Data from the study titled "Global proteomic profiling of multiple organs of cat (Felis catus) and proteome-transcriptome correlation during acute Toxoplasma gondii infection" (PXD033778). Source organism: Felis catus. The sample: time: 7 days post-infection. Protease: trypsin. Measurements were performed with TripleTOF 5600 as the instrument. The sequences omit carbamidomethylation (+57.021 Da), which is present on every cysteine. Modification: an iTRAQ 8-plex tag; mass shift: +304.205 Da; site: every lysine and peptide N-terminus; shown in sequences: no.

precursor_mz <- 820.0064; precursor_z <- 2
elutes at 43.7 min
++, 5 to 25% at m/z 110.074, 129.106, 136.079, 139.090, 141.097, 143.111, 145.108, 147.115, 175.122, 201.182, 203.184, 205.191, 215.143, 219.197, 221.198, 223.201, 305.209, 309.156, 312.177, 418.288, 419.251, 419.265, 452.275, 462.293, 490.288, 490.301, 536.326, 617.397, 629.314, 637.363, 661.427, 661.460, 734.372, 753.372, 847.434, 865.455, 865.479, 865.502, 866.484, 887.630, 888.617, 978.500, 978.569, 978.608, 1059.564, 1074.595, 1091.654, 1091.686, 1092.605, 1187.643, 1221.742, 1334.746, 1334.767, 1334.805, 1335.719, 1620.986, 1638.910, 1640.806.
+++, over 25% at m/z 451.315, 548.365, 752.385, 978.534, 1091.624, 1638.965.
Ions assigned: 451.315 y1 +K; 548.365 y2 +P; 661.460 y3 +L; 887.630 y5 +LL; 419.251 b1 +N; 490.288 b2 +A; 637.363 b3 +F; 752.385 b4 +D; 865.479 b5 +L; 978.569 b6 +L; 1091.654 b7 +L; 734.372 b4-18; 1074.595 b7-17; 462.293 a2
Putative peptide: NAFDLLLPK (prob. 90%)
Mods: only the fixed ones; Chemical formula: C63[13C]14H127N17[15N]2O19; Calculated monoisotopic mass: 1637.9966 Da; Share of listed intensity explained: 31%; Backbone bonds with an ion: 8 of 8; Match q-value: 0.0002; Protein: Adenylosuccinate lyase (ADSL, A0ABI8ADP7); Protein's organism: Felis catus; Observed mass: 1637.998 Da; Order not fixed by the main ion series: none